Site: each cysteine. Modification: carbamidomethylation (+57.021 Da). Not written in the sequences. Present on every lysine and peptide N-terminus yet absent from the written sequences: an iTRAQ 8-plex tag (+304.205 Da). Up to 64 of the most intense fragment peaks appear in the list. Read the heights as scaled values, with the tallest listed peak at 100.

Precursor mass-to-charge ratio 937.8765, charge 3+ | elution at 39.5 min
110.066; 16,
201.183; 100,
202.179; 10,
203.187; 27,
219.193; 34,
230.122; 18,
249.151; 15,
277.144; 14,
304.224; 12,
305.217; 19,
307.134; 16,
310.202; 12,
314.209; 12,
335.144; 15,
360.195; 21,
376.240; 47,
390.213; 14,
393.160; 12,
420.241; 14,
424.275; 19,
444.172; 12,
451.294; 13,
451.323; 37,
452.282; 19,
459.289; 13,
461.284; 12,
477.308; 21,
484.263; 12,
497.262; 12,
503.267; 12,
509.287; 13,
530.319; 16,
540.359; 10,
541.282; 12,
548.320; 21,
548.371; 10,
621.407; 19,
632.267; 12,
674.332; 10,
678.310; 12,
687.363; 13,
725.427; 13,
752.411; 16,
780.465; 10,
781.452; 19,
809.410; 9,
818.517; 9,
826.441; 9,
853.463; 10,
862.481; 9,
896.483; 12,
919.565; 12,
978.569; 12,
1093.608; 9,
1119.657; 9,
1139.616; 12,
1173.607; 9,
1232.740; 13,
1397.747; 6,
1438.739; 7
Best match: FTATAGIQVVGDDLTVTNPKR
ID confidence: good
Chemical formula: C110[13C]14H207N33[15N]2O38; Error: +11.6 ppm; Precursor neutral mass: 2810.608 Da; Order not fixed by the main ion series: T2-T4, A5-G6, I7-D13, T15-V16, N18-R21
Fragment assignments:
m/z 452.282: b1
m/z 725.427: b4
m/z 1232.740: y8
m/z 919.565: y5
m/z 853.463: b6
m/z 818.517: y4
m/z 1119.657: y7

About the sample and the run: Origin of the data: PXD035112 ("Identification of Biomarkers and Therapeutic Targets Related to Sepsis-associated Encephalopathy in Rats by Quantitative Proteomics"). The sample is from Rattus norvegicus. Conditions of this sample: strain: Sprague-Dawley; material: whole brain tissue; time: 24 h after surgery; mixed groups: cecal ligation and puncture sepsis and sham surgery. Peptides were produced with trypsin as the protease. Note that the instrument was TripleTOF 5600.